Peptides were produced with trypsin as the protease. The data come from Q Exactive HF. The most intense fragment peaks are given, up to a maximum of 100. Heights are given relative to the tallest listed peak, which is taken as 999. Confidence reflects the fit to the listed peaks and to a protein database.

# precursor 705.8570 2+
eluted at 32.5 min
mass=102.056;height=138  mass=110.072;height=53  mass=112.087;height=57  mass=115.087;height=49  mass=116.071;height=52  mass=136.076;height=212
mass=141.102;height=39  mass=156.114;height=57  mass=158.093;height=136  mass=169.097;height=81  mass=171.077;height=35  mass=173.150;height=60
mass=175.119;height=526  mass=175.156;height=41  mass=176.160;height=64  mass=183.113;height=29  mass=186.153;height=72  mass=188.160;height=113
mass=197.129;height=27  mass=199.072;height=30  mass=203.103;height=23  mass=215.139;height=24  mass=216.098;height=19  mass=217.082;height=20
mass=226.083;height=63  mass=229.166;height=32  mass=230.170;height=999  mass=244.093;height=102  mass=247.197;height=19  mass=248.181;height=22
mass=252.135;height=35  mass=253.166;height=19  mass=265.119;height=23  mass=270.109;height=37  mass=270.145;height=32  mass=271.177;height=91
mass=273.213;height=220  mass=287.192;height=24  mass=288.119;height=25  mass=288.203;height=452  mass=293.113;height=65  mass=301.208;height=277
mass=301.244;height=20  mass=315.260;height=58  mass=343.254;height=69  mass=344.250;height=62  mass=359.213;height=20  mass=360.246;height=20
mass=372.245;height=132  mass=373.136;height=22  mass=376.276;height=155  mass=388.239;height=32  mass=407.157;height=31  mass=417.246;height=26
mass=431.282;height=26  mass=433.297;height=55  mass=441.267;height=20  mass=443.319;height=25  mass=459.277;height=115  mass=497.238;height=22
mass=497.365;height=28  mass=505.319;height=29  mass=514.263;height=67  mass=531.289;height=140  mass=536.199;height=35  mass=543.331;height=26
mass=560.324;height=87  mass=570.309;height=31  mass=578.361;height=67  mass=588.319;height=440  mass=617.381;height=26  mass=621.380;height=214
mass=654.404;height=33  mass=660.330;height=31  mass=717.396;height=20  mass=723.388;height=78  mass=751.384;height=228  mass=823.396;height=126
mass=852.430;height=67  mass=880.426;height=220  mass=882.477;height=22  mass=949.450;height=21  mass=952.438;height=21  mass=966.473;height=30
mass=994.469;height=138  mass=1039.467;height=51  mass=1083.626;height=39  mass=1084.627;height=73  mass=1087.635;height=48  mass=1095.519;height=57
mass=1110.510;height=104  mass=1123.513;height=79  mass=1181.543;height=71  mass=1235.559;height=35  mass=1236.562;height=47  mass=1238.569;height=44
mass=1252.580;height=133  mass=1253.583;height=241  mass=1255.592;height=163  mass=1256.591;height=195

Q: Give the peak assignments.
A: y1+ +R = 175.119, y2+ +I = 288.203, y3+ +E = 417.246, y4+ +N = 531.289, y5+ +E = 660.330, y6+ +Y = 823.396, y7+ +E = 952.438, y8+ +S = 1039.467, y9+ +A = 1110.510, b1+ +[TMT6plex]-A = 301.208, b2+ +A = 372.245, b3+ +S = 459.277, b4+ +E = 588.319, b5+ +Y = 751.384, b6+ +E = 880.426, b7+ +N = 994.469, b8+ +E = 1123.513, y1-NH3+ = 158.093, y2-NH3+ = 271.177, y4-NH3+ = 514.263, b3-H2O+ = 441.267, b4-H2O+ = 570.309, a1+ = 273.213, a2+ = 344.250, a3+ = 431.282, a4+ = 560.324, a5+ = 723.388, a6+ = 852.430, a7+ = 966.473, a8+ = 1095.519, internal-SE-H2O = 199.072, internal-EN-CO = 216.098, internal-SE = 217.082, internal-EN-H2O = 226.083, internal-EN = 244.093, internal-EY-CO = 265.119, internal-ASE-H2O = 270.109, internal-ASE = 288.119, internal-EY = 293.113, internal-ENE = 373.136, internal-YEN = 407.157, internal-EYEN = 536.199, imm E = 102.056, imm R-NH3 = 112.087, imm Y = 136.076, cleaved tag = 230.170

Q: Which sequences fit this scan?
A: [TMT6plex]-AASEYENEIR, 99%

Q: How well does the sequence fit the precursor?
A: Calc. m/z 705.8568, error +0.3 ppm.

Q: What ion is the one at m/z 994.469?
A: m/z 994.469 represents b7+, namely the first 7 residues (AASEYEN), charge 1+.